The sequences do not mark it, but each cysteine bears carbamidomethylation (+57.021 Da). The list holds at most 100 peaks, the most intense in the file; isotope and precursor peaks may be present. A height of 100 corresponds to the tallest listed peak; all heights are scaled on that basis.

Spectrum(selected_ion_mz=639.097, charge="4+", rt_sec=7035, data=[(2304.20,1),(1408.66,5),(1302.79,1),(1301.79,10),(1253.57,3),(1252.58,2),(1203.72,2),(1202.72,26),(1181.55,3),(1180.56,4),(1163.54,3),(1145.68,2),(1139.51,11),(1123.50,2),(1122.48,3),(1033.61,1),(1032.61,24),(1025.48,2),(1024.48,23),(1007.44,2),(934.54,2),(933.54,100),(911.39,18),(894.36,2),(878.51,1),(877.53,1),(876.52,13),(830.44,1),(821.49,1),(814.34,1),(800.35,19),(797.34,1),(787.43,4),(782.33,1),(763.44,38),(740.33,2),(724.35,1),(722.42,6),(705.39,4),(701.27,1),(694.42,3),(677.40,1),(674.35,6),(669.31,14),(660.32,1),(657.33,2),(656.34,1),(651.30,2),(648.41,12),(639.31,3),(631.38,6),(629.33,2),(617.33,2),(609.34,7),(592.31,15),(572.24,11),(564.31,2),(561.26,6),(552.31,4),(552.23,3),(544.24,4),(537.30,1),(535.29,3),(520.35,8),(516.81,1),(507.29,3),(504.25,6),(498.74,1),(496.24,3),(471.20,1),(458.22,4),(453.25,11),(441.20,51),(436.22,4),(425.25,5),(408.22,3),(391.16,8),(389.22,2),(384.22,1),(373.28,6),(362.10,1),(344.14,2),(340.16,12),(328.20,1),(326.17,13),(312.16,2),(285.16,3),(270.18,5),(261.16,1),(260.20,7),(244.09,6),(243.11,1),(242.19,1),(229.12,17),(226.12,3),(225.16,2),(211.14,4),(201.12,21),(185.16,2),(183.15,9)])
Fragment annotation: 260.20 [y2+ +LK]; 373.28 [y3+ +L]; 520.35 [y4+ +F]; 648.41 [y5+ +Q]; 763.44 [y6+ +D]; 876.52 [y7+ +I]; 933.54 [y8+ +G]; 1032.61 [y9+ +V]; 516.81 [y9++]; 1145.68 [y10+ +L]; 1202.72 [y11+ +G]; 1301.79 [y12+ +V]; 229.12 [b2+ +VE]; 326.17 [b3+ +P]; 669.31 [b6+ +IDD]; 800.35 [b7+ +M]; 1139.51 [b11+]; 1252.58 [b12+ +I]; 242.19 [y2-H2O+]; 631.38 [y5-NH3+]; 651.30 [b6-H2O+]; 782.33 [b7-H2O+]; 1122.48 [b11-NH3+]; 201.12 [a2+]; 183.15 [int. PI-CO]; 211.14 [int. PI]; 226.12 [int. PAG]; 243.11 [int. AGN]; 244.09 [int. DQ]; 261.16 [int. FL]; 270.18 [int. IVG]; 285.16 [int. GNI]; 340.16 [int. PAGN]; 344.14 [int. IDD]; 362.10 [int. DDM]; 384.22 [int. GNIV]; 389.22 [int. QFL]; 391.16 [int. DQF]; 441.20 [int. PIDD]; 453.25 [int. PAGNI]; 504.25 [int. IDQF]; 552.31 [int. PAGNIV]; 572.24 [int. PIDDM]; 877.53 [y7+ iso1]; 934.54 [y8+ iso1]; 1033.61 [y9+ iso1]; 1203.72 [y11+ iso1]; 1302.79 [y12+ iso1]
What it could be: {"VEPIDDMPAGNIVGLVGIDQFLLK": "firm"}
Theoretical neutral mass: 2552.3560 Da | Bonds covered: 16 of 23 | Taxon: Sordaria macrospora | Measured neutral mass: 2552.359 Da | Stretches of unproven order: V1-E2, I4-D6, P8-N11, L23-K24

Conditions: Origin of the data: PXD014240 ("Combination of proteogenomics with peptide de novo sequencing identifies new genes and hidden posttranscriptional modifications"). Sample: Sordaria macrospora. Conditions of this sample: strain: R19027 (wild type); genotype: wild type; genome: PRJNA391581; material: mycelium; time: 7 days; medium: BMM liquid medium; method: trypsin digestion, pH 8. Enzymatic digestion was performed using trypsin.